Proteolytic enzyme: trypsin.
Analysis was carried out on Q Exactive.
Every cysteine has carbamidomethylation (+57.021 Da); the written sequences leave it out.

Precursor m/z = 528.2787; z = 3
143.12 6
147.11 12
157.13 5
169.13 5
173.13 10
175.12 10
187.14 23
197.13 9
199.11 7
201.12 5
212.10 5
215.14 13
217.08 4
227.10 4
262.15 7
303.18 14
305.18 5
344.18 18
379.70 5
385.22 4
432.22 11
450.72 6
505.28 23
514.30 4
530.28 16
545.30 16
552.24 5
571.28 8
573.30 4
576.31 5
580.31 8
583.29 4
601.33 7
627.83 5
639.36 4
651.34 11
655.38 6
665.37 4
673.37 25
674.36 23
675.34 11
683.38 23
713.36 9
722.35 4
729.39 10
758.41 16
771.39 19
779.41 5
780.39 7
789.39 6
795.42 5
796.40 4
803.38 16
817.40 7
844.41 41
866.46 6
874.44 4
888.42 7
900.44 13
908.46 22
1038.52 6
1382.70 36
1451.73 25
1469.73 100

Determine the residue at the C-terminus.
R, that is, arginine.

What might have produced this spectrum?
LSQRPTPEELEQR
Reliability: near certain

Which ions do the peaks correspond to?
y1 175.12; y2 303.18; y3 432.22; y4 545.30; y6 803.38; y7 900.44; y7^2 450.72; y10^2 627.83; y11 1382.70; y12 1469.73; b2 201.12; b6 683.38; b9 1038.52; b10^2 576.31; y12-18 1451.73; b6-18 665.37; a2 173.13; a6 655.38; internal-PT 199.11; internal-PE 227.10

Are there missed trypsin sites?
There are none.

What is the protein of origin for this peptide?
Phosphatase and actin regulator 4 (PHACTR4, Q8IZ21), residues 589 to 601.

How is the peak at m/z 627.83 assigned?
m/z 627.83 = y10^2; the last 10 residues (RPTPEELEQR), charge 2+.

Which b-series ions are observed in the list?
b2, b6, b9 and b10.